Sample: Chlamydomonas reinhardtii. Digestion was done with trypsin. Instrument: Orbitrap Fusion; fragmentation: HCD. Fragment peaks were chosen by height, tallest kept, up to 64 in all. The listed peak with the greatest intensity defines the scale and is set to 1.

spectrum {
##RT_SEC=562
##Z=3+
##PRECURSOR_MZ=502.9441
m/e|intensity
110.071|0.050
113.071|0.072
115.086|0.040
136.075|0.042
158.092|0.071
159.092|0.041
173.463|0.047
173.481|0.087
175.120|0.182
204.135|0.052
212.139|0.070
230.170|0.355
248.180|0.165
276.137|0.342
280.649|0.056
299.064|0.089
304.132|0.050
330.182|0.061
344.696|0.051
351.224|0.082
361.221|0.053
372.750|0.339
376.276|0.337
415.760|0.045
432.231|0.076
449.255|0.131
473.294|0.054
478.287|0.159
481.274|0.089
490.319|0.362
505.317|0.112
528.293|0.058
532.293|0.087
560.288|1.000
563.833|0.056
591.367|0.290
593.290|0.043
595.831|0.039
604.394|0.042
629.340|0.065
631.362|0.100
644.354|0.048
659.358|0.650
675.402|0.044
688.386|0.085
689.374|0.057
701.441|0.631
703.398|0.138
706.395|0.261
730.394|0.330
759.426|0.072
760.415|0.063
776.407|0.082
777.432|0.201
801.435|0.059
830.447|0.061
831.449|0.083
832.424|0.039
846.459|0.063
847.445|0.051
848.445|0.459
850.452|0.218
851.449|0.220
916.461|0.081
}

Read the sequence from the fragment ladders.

Charge 3+ and m/z 502.9441 put the neutral mass of the precursor at 1505.810 Da.

In the y series, reading runs from the C-terminus and begins at water plus a proton (19.018):
y1 376.276: +357.258 = K(+229.16)
y2 490.319: +114.043 = N
y3 591.367: +101.048 = T
y4 706.395: +115.028 = D
y5 777.432: +71.037 = A
Gap from the last y ion to MH+: 729.39 = a stretch that the mass alone does not identify

b ladder (N-terminus first), start = proton (1.007):
b2 432.231: +431.224 = perhaps A + M, or D + S, after taking off the terminal +229.16 (order unknown)
b3 560.288: +128.057 = Q
b4 659.358: +99.070 = V
b5 730.394: +71.036 = A
b6 801.435: +71.041 = A
b7 916.461: +115.026 = D
Remainder from the last b ion to MH+ minus water: 572.35 = a stretch that the mass alone does not identify

What the steps support is <gap 431.224>QVAADTNK[TMT6plex]; they leave the rest open.

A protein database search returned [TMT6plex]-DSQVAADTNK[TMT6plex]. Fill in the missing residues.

431.224 Da is [TMT6plex]-DS, whose residues add up to 431.222.
Peptide mass: 1505.809 Da (calculated).

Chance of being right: 99%
Peak assignments:
| m/z | ion |
|---|---|
| 230.170 | tag ion |
| 344.696 | y(4)-H2O^2 |
| 376.276 | y(1) |
| 432.231 | b(2) |
| 473.294 | y(2)-NH3 |
| 490.319 | y(2) |
| 532.293 | a(3) |
| 560.288 | b(3) |
| 591.367 | y(3) |
| 631.362 | a(4) |
| 659.358 | b(4) |
| 688.386 | y(4)-H2O |
| 689.374 | y(4)-NH3 |
| 706.395 | y(4) |
| 730.394 | b(5) |
| 759.426 | y(5)-H2O |
| 777.432 | y(5) |
| 801.435 | b(6) |
| 831.449 | y(6)-NH3 |
| 916.461 | b(7) |